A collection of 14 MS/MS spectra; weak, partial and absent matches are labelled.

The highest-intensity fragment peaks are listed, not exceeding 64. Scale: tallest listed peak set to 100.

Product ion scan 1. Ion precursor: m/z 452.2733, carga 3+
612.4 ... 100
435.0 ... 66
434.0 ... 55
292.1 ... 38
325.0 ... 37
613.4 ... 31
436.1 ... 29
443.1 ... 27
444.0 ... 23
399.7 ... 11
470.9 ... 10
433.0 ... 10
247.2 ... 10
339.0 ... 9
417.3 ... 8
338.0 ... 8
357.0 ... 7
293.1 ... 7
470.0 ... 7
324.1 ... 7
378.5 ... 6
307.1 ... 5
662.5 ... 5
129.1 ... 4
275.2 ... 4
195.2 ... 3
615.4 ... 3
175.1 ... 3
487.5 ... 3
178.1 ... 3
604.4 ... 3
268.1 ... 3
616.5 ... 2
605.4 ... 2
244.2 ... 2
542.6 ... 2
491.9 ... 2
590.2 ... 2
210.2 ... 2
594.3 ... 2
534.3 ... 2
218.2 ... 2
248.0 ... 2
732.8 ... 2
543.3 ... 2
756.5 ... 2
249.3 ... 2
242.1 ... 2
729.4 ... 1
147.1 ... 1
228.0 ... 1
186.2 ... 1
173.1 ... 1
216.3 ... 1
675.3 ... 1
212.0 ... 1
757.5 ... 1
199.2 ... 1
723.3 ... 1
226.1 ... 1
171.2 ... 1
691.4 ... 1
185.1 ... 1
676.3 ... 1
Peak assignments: 487.5: y5 | 244.2: y5 2+ | 357.0: b6 2+ | 435.0: b7 2+ | 129.1: y1-H2O | 247.2: y7-H2O 3+ or y7-NH3 3+
Leading candidate: KIELS(fo)LRPATAK
Probability: 85%
Protein's organism: Saccharomyces cerevisiae

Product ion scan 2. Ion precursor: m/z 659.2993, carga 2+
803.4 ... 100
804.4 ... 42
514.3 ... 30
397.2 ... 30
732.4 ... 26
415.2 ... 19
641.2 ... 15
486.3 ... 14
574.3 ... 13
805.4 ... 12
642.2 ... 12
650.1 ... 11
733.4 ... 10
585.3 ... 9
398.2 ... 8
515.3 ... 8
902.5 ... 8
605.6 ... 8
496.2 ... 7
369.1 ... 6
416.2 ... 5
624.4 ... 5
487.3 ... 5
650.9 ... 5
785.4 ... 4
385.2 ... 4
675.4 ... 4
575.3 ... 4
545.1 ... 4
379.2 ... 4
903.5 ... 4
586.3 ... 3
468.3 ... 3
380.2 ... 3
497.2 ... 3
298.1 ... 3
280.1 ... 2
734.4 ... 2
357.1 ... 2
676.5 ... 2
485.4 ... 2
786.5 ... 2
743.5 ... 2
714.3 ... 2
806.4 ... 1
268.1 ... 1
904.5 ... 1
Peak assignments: 804.4: y6 | 415.2: b4 | 514.3: b5 | 397.2: b4-H2O | 496.2: b5-H2O | 624.4: b6-H2O | 486.3: a5 | 398.2: b4-H2O isotope | 416.2: b4 isotope | 497.2: b5-H2O isotope | 515.3: b5 isotope | 805.4: y6 isotope
Leading candidate: GDELVQAED(cam)ER
Probability: 15%
Next best: GDELVQAE(cam)DER, probability 15%; GDELVQAEDE(cam)R, probability 10%
Same sequence; the site is what is uncertain.

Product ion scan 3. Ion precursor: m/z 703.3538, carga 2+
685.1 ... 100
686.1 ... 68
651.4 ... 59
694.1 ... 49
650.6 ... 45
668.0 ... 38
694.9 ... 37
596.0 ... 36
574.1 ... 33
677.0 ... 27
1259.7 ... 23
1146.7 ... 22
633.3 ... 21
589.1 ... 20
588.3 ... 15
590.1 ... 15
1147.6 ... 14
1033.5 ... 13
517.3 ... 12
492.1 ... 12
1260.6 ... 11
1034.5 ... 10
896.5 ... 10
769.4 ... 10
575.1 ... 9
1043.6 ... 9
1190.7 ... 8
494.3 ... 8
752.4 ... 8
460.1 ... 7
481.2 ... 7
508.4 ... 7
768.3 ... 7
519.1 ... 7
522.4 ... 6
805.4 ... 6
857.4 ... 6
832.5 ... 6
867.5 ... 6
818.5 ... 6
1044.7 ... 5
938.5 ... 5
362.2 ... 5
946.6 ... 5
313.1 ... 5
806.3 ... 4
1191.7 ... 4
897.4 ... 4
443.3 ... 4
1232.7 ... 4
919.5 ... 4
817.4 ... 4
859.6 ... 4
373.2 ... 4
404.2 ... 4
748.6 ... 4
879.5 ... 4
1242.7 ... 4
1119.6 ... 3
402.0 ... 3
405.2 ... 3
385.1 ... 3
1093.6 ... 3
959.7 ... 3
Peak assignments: 373.2: y3 | 818.5: y7 | 946.6: y8 | 1093.6: y9 | 313.1: b2 | 588.3: b4 | 805.4: b6 | 919.5: b7 | 1033.5: b8 | 517.3: b8 2+ | 1146.7: b9 | 574.1: b9 2+ | 1259.7: b10 | 1232.7: y10-NH3 | 443.3: b3-NH3 | 1242.7: b10-NH3 | 694.1: precursor-H2O 2+ | 1034.5: b8 isotope | 1147.6: b9 isotope | 1260.6: b10 isotope
Leading candidate: (fo)-QRFQGC(cam)NNLIK
Probability: 85%
Protein's organism: Saccharomyces cerevisiae

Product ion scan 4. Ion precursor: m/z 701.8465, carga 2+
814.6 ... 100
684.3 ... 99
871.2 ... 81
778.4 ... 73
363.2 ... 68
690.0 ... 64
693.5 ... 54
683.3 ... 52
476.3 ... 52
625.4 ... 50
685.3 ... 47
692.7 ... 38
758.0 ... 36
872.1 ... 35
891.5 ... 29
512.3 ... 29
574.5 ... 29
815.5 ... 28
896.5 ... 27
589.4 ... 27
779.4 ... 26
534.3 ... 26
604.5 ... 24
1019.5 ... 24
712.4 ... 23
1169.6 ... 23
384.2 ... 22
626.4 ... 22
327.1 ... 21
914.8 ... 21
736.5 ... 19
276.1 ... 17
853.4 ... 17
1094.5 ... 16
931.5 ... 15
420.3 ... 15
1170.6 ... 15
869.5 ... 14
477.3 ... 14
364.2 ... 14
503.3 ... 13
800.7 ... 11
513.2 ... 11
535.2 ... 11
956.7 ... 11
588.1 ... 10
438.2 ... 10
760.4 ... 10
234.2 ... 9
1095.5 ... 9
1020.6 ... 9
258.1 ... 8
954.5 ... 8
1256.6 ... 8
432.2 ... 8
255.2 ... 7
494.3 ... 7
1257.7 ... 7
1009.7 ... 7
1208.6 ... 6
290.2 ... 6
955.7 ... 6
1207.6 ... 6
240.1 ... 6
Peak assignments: 234.2: y2 | 420.3: y3 | 534.3: y4 | 778.4: y6 | 891.5: y7 | 1019.5: y8 | 255.2: b2 | 384.2: b3 | 512.3: b4 | 625.4: b5 | 869.5: b7 | 1169.6: b9 | 1256.6: b10 | 494.3: b4-H2O | 712.4: a6 | 692.7: precursor-H2O 2+ | 513.2: b4 isotope | 535.2: y4 isotope | 626.4: b5 isotope | 779.4: y6 isotope | 1020.6: y8 isotope | 1170.6: b9 isotope | 1257.7: b10 isotope
Leading candidate: (fo)-ILEQIDENWSK
Probability: 85%
Protein's organism: Saccharomyces cerevisiae

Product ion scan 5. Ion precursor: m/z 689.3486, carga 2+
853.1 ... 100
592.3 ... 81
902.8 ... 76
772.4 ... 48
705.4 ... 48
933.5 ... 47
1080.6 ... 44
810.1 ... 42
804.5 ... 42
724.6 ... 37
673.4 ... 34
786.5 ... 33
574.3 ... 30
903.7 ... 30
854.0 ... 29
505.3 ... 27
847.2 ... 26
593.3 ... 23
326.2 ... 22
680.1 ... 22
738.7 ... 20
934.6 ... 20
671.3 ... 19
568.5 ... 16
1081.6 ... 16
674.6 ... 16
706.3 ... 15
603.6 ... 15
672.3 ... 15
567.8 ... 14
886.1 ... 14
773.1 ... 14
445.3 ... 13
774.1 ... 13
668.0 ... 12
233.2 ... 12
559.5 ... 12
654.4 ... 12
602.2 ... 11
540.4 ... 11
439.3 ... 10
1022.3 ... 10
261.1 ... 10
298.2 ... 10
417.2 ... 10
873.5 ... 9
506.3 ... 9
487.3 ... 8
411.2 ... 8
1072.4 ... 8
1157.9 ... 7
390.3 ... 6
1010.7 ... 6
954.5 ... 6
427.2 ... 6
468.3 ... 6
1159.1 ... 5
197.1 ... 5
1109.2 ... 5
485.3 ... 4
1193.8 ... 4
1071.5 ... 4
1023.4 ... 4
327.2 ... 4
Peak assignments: 390.3: y3 | 505.3: y4 | 592.3: y5 | 705.4: y6 | 804.5: y7 | 933.5: y8 | 1080.6: y9 | 1193.8: y10 | 298.2: b3 | 445.3: b4 | 574.3: b5 | 673.4: b6 | 786.5: b7 | 873.5: b8 | 487.3: y4-H2O | 427.2: b4-H2O | 506.3: y4 isotope | 593.3: y5 isotope | 674.6: b6 isotope | 706.3: y6 isotope | 934.6: y8 isotope | 1081.6: y9 isotope
Leading candidate: SPIFEVLSDD(cam)AK
Probability: 55%
Next best: SPIFEVLSD(cam)DAK, probability 15%
Same sequence; the site is what is uncertain.

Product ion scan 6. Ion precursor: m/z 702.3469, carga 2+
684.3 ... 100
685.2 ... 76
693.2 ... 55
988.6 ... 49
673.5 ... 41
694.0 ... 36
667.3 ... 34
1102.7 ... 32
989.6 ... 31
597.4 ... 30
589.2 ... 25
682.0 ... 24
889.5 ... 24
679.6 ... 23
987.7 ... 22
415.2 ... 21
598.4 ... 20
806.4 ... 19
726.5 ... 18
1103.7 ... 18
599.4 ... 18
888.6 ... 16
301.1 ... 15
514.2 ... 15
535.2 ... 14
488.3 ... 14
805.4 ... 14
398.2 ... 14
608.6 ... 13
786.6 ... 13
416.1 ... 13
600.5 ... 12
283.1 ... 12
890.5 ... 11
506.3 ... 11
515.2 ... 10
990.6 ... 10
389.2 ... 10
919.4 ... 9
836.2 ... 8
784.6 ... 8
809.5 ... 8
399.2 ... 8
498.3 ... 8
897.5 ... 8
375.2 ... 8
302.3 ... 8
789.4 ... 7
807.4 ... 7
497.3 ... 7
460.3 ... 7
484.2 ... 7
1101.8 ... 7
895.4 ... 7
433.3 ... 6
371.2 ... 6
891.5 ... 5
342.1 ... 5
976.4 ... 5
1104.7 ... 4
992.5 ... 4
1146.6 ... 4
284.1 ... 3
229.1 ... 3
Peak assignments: no assignments
Leading candidate: not identified

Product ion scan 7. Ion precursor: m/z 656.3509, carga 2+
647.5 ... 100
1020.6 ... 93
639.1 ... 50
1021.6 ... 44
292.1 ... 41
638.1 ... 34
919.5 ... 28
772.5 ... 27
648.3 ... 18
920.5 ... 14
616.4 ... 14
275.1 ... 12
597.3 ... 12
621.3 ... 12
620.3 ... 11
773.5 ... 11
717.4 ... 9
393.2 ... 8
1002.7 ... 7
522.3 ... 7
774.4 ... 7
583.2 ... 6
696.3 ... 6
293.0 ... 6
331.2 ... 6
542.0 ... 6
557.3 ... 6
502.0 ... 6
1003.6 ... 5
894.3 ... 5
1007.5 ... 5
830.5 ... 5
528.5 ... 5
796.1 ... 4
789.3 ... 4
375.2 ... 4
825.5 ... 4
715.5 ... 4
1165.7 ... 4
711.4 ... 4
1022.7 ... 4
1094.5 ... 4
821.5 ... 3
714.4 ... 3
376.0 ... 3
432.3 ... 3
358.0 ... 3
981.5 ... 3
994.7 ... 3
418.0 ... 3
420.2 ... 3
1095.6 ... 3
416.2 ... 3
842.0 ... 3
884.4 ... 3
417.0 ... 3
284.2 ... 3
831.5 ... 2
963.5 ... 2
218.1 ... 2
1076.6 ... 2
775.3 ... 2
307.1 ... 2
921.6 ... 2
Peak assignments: 218.1: y2 | 331.2: y3 | 616.4: y5 | 715.5: y6 | 772.5: y7 | 919.5: y8 | 1020.6: y9 | 292.1: b2 | 393.2: b3 | 597.3: b5 | 696.3: b6 | 981.5: b8 | 1094.5: b9 | 1165.7: b10 | 1002.7: y9-H2O | 275.1: b2-NH3 | 375.2: b3-H2O | 522.3: b4-H2O | 963.5: b8-H2O | 1076.6: b9-H2O | 647.5: precursor-H2O 2+ | 773.5: y7 isotope | 920.5: y8 isotope | 1021.6: y9 isotope | 1095.6: b9 isotope
Leading candidate: YQTFGVD(cam)ILAK
Probability: 75%

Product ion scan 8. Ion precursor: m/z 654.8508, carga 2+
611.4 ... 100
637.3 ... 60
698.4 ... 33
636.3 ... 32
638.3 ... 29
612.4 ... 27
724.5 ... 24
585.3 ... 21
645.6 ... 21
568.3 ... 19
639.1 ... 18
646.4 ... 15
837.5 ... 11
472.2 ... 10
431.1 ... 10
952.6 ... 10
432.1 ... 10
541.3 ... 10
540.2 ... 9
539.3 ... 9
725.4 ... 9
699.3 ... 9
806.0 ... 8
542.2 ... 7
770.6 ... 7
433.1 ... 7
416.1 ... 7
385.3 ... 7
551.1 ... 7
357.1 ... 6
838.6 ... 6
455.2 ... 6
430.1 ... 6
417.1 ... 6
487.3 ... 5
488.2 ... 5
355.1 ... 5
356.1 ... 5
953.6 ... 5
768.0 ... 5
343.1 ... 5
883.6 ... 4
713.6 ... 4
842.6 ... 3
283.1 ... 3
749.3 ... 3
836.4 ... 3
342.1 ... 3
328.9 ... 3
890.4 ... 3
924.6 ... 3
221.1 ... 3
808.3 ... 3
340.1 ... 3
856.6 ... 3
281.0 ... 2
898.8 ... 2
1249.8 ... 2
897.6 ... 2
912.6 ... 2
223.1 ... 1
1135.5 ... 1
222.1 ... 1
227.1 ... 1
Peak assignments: 385.3: y3 | 611.4: y5 | 724.5: y6 | 837.5: y7 | 952.6: y8 | 357.1: b2 | 472.2: b3 | 585.3: b4 | 698.4: b5 | 924.6: b7 | 340.1: b2-NH3 | 455.2: b3-NH3 | 568.3: b4-NH3 | 612.4: y5 isotope | 699.3: b5 isotope | 725.4: y6 isotope | 838.6: y7 isotope | 953.6: y8 isotope
Leading candidate: (ac)-QWDLLPEPIR
Probability: 90%
Protein's organism: Saccharomyces cerevisiae

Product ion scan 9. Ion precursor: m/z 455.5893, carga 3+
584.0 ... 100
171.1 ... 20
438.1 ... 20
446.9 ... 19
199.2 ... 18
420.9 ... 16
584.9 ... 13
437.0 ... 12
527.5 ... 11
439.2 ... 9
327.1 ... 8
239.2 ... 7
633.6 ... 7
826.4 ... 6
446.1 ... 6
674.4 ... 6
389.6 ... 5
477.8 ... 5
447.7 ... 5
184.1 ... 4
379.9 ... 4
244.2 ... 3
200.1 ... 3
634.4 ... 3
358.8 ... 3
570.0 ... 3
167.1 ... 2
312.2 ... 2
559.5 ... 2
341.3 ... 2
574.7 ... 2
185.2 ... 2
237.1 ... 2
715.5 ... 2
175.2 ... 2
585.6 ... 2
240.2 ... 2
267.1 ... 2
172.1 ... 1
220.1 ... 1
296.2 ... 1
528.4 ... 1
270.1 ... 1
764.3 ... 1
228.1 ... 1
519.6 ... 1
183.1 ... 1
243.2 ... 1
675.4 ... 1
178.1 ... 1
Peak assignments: 239.2: y4 2+ | 826.4: y7 | 477.8: y8 2+ | 527.5: y9 2+ | 584.0: y10 2+ | 633.6: y11 2+ | 199.2: b2 | 312.2: b3 | 171.1: a2
Leading candidate: VVIVKPHDE(cam)GSK
Probability: 35%
Next best: VVIVKPHD(cam)EGSK, probability 25%; VVIVKPH(cam)DEGSK, probability 10%
Same sequence; the site is what is uncertain.

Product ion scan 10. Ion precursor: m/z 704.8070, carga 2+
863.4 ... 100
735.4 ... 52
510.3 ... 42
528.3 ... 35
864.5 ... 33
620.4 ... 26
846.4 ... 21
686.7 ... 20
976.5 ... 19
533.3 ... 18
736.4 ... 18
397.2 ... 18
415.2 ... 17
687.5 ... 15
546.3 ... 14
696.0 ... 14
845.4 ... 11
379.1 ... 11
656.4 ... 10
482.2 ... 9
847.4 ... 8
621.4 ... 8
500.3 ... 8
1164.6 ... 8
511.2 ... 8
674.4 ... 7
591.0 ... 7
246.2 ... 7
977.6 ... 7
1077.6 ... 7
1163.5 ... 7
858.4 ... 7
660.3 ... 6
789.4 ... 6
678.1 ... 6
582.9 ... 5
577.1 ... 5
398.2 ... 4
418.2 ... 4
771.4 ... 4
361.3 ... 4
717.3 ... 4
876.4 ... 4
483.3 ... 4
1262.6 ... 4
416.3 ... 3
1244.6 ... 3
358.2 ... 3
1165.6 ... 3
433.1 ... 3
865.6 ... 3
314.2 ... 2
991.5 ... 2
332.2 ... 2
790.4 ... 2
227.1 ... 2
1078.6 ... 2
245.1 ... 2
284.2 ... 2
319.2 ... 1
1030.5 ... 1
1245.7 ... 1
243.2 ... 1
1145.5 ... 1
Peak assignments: 246.2: y2 | 361.3: y3 | 418.2: y4 | 533.3: y5 | 620.4: y6 | 735.4: y7 | 863.4: y8 | 976.5: y9 | 1077.6: y10 | 1164.6: y11 | 582.9: y11 2+ | 245.1: b2 | 332.2: b3 | 433.1: b4 | 546.3: b5 | 674.4: b6 | 789.4: b7 | 876.4: b8 | 991.5: b9 | 1163.5: b11 | 717.3: y7-H2O | 845.4: y8-H2O | 846.4: y8-NH3 | 227.1: b2-H2O | 314.2: b3-H2O | 415.2: b4-H2O | 528.3: b5-H2O | 656.4: b6-H2O | 771.4: b7-H2O | 858.4: b8-H2O | 1030.5: b10-H2O | 1145.5: b11-H2O | 1244.6: b12-H2O | 696.0: precursor-H2O 2+ | 416.3: b4-H2O isotope | 621.4: y6 isotope | 736.4: y7 isotope | 790.4: b7 isotope | 847.4: y8-NH3 isotope | 864.5: y8 isotope | 977.6: y9 isotope | 1078.6: y10 isotope | 1165.6: y11 isotope
Leading candidate: EDSTIQDSN(deam)GDVK
Probability: 99%
Protein's organism: Saccharomyces cerevisiae

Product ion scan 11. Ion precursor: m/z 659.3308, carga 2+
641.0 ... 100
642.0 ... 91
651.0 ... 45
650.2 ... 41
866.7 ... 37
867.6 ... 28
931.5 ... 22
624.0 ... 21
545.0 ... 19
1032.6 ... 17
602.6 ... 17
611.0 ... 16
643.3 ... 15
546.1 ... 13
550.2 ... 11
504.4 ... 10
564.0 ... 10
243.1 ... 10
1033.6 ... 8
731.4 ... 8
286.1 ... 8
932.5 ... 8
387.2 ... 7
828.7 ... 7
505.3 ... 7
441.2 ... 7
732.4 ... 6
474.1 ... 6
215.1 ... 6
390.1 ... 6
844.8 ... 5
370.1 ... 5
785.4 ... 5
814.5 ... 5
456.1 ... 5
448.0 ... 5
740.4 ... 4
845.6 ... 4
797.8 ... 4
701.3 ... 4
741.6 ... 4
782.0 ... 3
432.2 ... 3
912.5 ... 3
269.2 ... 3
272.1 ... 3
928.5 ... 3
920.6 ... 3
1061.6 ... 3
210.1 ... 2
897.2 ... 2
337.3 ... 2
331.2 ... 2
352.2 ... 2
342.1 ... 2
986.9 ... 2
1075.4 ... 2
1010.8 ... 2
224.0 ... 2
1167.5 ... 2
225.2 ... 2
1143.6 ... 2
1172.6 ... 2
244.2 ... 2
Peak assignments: 390.1: y3 | 504.4: y4 | 731.4: y6 | 931.5: y8 | 1032.6: y9 | 286.1: b2 | 387.2: b3 | 474.1: b4 | 701.3: b6 | 814.5: b7 | 928.5: b8 | 269.2: b2-NH3 | 370.1: b3-NH3 | 456.1: b4-H2O | 650.2: precursor-H2O 2+ | 932.5: y8 isotope | 1033.6: y9 isotope
Leading candidate: (cam)-NNTSLNINGWK
Probability: 65%

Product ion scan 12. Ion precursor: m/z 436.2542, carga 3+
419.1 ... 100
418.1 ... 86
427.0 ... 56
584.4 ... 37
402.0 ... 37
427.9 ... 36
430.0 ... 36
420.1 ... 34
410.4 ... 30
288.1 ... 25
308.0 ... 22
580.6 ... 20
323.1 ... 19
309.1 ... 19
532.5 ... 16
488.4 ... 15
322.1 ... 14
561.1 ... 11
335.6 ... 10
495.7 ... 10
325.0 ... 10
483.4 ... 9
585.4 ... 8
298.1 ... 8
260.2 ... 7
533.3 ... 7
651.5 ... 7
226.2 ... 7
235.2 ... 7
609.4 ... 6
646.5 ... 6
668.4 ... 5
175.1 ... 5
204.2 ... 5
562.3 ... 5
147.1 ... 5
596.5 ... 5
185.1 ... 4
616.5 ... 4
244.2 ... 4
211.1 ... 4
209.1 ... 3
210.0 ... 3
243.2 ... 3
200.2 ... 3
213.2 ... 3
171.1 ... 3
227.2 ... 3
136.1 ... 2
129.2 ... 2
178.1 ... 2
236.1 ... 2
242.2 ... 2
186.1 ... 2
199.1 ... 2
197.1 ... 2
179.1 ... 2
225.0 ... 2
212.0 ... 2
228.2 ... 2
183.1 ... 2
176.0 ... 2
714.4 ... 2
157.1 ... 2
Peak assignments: 175.1: y1 | 288.1: y2 | 488.4: y4 | 651.5: y5 | 419.1: y6 2+ | 532.5: y8 2+ | 596.5: y9 2+ | 244.2: b2 | 410.4: b6 2+ | 226.2: b2-H2O | 136.1: imm Y
Leading candidate: DKINK(cam)YSLIR
Probability: 90%
Protein's organism: Saccharomyces cerevisiae

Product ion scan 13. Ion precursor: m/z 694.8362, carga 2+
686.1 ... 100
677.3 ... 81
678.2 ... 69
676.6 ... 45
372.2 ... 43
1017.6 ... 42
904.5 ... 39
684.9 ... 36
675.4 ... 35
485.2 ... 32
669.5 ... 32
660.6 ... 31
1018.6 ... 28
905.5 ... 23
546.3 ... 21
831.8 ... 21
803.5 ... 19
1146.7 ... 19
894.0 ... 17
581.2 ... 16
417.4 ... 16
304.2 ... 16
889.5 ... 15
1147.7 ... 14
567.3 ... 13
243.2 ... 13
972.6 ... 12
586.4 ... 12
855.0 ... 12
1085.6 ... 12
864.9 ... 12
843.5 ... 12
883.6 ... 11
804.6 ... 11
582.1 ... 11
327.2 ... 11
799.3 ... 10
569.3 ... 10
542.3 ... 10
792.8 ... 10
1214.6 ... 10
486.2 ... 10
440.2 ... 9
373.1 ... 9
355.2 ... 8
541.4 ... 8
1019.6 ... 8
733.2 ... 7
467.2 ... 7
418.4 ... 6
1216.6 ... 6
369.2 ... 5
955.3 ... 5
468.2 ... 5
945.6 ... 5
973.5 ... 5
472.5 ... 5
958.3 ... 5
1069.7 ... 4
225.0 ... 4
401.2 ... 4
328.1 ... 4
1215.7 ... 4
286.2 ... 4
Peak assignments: 304.2: y2 | 417.4: y3 | 569.3: b5 | 972.6: b9 | 1085.6: b10 | 1214.6: b11 | 955.3: b9-NH3 | 541.4: a5 | 686.1: precursor-H2O 2+ | 418.4: y3 isotope | 973.5: b9 isotope
Leading candidate: (cam)-VEGEPQSTSIER
Probability: 25%
Next best: VEGE(cam)PQSTSIER, probability 15%; VE(cam)GEPQSTSIER, probability 5%
Same sequence; the site is what is uncertain.

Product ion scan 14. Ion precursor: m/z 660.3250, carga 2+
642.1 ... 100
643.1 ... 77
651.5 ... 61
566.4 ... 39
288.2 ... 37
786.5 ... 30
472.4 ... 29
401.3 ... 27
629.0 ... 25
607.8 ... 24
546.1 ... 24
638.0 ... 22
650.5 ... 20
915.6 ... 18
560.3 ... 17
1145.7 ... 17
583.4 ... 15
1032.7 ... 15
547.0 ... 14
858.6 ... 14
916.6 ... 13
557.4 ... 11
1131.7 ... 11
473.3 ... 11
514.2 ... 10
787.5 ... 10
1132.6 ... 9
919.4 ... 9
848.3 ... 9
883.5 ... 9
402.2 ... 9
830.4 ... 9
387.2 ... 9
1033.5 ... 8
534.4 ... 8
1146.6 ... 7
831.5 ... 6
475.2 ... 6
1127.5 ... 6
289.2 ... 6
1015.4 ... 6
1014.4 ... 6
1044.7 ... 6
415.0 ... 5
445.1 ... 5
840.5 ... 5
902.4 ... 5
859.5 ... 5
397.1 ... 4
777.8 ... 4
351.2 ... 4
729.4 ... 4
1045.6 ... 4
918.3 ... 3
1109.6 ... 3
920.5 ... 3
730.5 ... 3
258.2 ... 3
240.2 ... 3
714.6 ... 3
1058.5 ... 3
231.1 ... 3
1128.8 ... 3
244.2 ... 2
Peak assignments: 288.2: y2 | 401.3: y3 | 472.4: y4 | 786.5: y6 | 915.6: y7 | 1044.7: y8 | 1131.7: y9 | 566.4: y9 2+ | 534.4: b5 | 848.3: b7 | 919.4: b8 | 1145.7: b10 | 557.4: y9-H2O 2+ | 607.8: y10-H2O 2+ | 258.2: b3-H2O | 387.2: b4-H2O | 830.4: b7-H2O | 902.4: b8-NH3 | 1015.4: b9-NH3 | 1127.5: b10-H2O | 651.5: precursor-H2O 2+ | 402.2: y3 isotope | 473.3: y4 isotope | 787.5: y6 isotope | 916.6: y7 isotope | 920.5: b8 isotope | 1045.6: y8 isotope | 1132.6: y9 isotope | 1146.6: b10 isotope
Leading candidate: STSEEQE(cam)ALLR
Probability: 65%

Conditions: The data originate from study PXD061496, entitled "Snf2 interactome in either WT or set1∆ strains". Taxon: Saccharomyces cerevisiae. The proteins underwent trypsin digestion. Instrument = Orbitrap Fusion. Fragment m/z values are accurate only to about 0.5.